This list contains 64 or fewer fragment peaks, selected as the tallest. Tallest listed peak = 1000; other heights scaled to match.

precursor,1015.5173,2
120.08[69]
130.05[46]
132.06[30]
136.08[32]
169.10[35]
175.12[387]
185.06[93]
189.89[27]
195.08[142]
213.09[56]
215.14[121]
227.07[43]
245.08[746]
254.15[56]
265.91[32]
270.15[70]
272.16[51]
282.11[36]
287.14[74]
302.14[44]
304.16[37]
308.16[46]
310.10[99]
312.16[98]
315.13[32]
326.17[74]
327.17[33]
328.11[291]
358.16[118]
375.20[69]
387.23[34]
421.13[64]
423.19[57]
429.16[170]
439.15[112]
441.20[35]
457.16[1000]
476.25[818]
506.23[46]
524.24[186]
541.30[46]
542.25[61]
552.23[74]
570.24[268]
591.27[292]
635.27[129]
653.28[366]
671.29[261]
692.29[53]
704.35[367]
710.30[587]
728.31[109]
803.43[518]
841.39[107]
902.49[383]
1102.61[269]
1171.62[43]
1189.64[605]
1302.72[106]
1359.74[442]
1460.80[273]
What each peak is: 175.12 y1 | 195.08 b2-H2O | 213.09 b2 | 215.14 LT internal | 227.07 DE-H2O internal | 245.08 DE internal | 254.15 LTG-H2O internal | 272.16 LTG internal | 287.14 y2-NH3 | 304.16 y2 | 310.10 b3-H2O | 328.11 b3 | 358.16 DEL internal | 375.20 y3 | 387.23 SSLV internal | 429.16 a4 | 439.15 b4-H2O | 457.16 b4 | 476.25 y4 | 542.25 a5 | 552.23 b5-H2O | 570.24 b5 | 591.27 y5 | 653.28 b6-H2O | 671.29 b6 | 704.35 y6 | 710.30 b7-H2O | 728.31 b7 | 803.43 y7 | 841.39 b8 | 902.49 y8 | 1102.61 y10 | 1189.64 y11 | 1302.72 y12 | 1359.74 y13 | 1460.80 y14
Sequence: [-17.0265]-QTDELTGLSSLVVLDTAER
Chance of being right: 0.99
PTMs: cyclisation to pyroglutamate on the N-terminus; Monoisotopic mass: 2029.0215 Da; Error: -0.7 ppm; Share of listed intensity explained: 87%; Bonds covered: 16 of 18; Protein: DNA-directed RNA polymerase subunit beta' (rpoC, B4EYU8); Species: Proteus mirabilis; Neutral mass: 2029.020 Da; Order not shown by the fragments: Q1-T2, S10-L11

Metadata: Species in the dataset: Candida albicans and Proteus mirabilis HI4320. Recorded for this sample: strain: HI4320; medium: KBM cell culture medium; treatment: none (unconditioned medium); time: 5 h. The sample was digested using trypsin. Spectra were acquired on Q Exactive HF.